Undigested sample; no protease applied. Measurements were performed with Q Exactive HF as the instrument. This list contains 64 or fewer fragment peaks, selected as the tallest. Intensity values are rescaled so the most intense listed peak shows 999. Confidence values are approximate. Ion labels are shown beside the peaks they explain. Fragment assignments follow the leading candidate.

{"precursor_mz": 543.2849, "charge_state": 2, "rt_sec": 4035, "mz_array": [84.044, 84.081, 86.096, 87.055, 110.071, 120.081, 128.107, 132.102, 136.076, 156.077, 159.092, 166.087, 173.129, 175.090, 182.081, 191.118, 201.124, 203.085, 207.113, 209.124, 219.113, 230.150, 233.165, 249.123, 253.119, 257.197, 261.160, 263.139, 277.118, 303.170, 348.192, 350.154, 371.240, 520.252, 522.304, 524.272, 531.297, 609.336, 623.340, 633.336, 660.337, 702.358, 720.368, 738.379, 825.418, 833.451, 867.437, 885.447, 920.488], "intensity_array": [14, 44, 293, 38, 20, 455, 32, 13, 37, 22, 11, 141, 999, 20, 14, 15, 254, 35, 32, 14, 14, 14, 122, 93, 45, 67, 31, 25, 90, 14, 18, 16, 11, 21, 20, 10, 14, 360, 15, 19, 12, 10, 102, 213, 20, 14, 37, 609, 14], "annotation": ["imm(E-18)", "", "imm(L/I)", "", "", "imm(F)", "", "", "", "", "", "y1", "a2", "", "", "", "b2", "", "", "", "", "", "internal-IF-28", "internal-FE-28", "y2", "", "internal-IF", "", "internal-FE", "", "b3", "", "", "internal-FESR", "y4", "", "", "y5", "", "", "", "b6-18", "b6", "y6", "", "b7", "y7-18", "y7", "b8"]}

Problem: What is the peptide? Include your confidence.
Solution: SIFESRLSF, secure, 99%

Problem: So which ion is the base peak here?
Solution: m/z 173.129 = a2; the first 2 residues (SI), charge 1+, minus CO.

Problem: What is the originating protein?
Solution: Erythroid differentiation-related factor 1 (EDRF1, Q3B7T1, Homo sapiens), residues 1157 to 1165.

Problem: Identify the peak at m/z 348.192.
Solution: The signal at m/z 348.192 is annotated b3: the first 3 residues (SIF), charge 1+.

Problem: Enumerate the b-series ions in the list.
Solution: b2, b3, b6, b7 and b8.